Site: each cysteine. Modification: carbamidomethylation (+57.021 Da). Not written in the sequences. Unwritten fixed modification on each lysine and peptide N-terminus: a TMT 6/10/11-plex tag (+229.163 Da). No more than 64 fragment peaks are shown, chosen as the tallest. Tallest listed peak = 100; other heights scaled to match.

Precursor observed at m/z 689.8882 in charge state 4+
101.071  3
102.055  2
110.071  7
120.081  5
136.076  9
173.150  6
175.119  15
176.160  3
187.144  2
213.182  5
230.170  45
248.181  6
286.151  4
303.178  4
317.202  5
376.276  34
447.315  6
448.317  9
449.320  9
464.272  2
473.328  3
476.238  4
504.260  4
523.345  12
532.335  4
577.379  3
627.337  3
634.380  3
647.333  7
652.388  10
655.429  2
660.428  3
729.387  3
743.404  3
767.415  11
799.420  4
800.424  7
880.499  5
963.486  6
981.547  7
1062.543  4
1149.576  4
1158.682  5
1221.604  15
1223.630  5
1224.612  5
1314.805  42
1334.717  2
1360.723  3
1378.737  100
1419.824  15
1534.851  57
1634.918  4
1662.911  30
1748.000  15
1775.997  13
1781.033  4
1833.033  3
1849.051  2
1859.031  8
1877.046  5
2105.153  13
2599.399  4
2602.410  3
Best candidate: MDKNKDDQITLDEFK
Match probability: 99%
Also possible: none in contention
Mods: only the fixed ones
Molecular formula: C110[13C]16H206N24[15N]4O37S
Calculated mass: 2755.5238 Da
Precursor mass error: -0.0 ppm
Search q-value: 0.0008
Protein match: Visinin-like protein 1 (VSNL1, P62760)
Position in protein: 158-172
Species: Homo sapiens
Observed mass: 2755.524 Da
Assignments: {"1534.851": "b7", "230.170": "intact tag", "376.276": "y1", "1662.911": "b8", "1419.824": "b6", "1748.000": "a9", "2105.153": "b12", "1775.997": "b9", "523.345": "y2", "767.415": "y4", "652.388": "y3", "1859.031": "b10-H2O", "981.547": "y6", "120.081": "immonium F", "1877.046": "b10", "880.499": "y5", "476.238": "b2", "1634.918": "a8", "634.380": "y3-H2O", "101.071": "immonium Q", "1849.051": "a10", "102.055": "immonium E"}

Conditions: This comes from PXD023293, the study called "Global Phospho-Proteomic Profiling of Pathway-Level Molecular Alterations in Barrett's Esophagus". Sample organism: Homo sapiens. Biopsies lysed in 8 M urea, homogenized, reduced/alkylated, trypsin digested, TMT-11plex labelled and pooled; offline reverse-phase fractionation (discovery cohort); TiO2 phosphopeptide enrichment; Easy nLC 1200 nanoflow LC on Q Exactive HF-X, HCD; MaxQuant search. Sample details: material: esophageal biopsy; multiplexed: Barrett's esophagus, paired adjacent normal and non-Barrett's control biopsies. Digestion enzyme: trypsin. Tandem mass spectra were obtained on Q Exactive HF-X. Peaks come from MaxQuant's processed lists, in which most multiply charged fragments are given as 1+.